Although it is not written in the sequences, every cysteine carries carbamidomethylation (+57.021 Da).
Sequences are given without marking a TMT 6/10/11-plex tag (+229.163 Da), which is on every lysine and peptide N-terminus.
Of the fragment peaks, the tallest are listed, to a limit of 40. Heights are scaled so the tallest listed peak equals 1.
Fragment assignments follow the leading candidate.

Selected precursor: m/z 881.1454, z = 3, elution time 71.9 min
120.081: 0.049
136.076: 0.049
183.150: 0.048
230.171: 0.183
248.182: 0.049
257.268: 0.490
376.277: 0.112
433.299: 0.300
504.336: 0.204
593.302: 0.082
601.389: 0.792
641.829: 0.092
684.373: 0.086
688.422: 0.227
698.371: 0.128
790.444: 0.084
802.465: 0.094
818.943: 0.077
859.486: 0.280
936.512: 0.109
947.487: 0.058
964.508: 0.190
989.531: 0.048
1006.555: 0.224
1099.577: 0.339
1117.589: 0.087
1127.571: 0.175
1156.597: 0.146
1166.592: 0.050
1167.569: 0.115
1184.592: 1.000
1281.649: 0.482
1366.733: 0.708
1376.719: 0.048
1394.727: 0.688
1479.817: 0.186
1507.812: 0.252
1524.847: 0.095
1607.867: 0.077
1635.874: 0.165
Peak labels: {"120.08": "imm. F", "136.08": "imm. Y", "230.17": "tag ion", "376.28": "y(1)", "433.30": "y(2)", "504.34": "y(3)", "601.39": "y(4)", "688.42": "y(5)", "790.44": "b(4)", "802.47": "y(6)", "859.49": "y(7)", "936.51": "a(6)", "947.49": "b(6)-NH3", "964.51": "b(6)", "989.53": "y(8)-NH3", "1006.56": "y(8)", "1099.58": "a(7)", "1117.59": "y(9)-NH3", "1127.57": "b(7)", "1156.60": "a(8)", "1166.59": "b(8)-H2O", "1167.57": "b(8)-NH3", "1184.59": "b(8)", "1281.65": "b(9)", "1366.73": "a(10)", "1376.72": "b(10)-H2O", "1394.73": "b(10)", "1479.82": "a(11)", "1507.81": "b(11)", "1635.87": "b(12)"}
Best match: RQFESSYGPLLQFGNSPAGK
Estimated probability: 99%
Formula: C114[13C]8H187N29[15N]2O34
Precursor mass error: +2.9 ppm
Backbone bonds with an ion: 15 of 19
Species: Bacillus subtilis
Neutral mass: 2640.414 Da
Order taken from the database: R1-E4

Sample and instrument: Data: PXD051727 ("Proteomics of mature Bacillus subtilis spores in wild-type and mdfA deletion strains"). Organism of origin: Bacillus subtilis PY79. Sample details: strain: PY79; material: mature spores; extract: high pH reversed-phase peptide fraction; fraction: 7. Enzyme used for proteolysis: trypsin. Which instrument? Orbitrap Fusion.